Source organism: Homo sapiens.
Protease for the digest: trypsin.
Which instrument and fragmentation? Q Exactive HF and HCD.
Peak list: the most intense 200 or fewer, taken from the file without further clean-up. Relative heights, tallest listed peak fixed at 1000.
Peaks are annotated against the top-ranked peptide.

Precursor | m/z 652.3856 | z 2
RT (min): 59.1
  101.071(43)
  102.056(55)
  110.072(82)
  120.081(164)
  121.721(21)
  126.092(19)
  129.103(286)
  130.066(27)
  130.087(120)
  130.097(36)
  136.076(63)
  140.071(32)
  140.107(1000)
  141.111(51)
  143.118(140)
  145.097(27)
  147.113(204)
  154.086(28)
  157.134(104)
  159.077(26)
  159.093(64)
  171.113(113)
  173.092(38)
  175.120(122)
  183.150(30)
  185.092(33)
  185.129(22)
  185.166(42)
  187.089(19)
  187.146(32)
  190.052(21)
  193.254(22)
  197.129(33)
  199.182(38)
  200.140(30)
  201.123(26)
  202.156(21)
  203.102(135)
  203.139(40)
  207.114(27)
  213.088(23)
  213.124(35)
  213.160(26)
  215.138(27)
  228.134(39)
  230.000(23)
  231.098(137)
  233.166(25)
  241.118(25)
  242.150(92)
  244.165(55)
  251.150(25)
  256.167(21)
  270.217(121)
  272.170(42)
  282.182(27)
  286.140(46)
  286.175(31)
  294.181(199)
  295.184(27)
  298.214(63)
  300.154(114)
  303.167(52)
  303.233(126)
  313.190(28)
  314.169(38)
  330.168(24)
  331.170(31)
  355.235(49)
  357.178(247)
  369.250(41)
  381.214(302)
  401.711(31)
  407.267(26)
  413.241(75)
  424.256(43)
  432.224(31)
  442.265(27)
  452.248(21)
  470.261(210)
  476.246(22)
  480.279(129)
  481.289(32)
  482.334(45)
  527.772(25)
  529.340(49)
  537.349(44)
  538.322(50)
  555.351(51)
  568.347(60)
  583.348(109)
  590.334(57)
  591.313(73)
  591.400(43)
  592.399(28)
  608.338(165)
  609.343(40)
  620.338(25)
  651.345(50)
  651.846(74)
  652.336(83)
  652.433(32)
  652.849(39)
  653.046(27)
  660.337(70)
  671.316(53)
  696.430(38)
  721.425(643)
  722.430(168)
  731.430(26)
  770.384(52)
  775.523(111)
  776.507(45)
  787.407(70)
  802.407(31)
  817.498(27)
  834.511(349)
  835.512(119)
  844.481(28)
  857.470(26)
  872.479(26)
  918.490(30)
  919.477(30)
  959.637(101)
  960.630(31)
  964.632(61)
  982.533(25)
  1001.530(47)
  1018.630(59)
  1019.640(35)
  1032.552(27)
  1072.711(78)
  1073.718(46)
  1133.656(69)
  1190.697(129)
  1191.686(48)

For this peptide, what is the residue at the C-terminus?
Lysine, K.

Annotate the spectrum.
101.07: immonium Q
120.08: immonium F
129.10: y1-H2O
130.09: y1-NH3
143.12: a2
147.11: y1
171.11: b2
286.14: b3
294.18: y2
295.18: y2 isotope
355.24: int. ILQ
357.18: int. GDK[Propionyl]
381.21: y3
413.24: int. DK[Propionyl]I
442.27: a4
452.25: b4-H2O
470.26: b4
480.28: y4
555.35: a5
583.35: b5
590.33: y5-H2O
591.31: y5-NH3
608.34: y5
609.34: y5 isotope
696.43: b6
721.43: y6
722.43: y6 isotope
834.51: y7
835.51: y7 isotope
1018.63: y8
1019.64: y8 isotope
1133.66: y9

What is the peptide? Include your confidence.
LGDK[Propionyl]ILQVSFK [90%]

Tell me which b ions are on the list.
b2, b3, b4, b5 and b6.

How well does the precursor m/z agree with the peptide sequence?
Theory gives m/z 652.3846; the error is then +1.5 ppm.

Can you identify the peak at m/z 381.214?
m/z 381.214 is due to y3, that is, the last 3 residues (SFK), charge 1+.

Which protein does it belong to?
ELAV-like protein 1 (ELAVL1, Q15717), residues 310 to 320.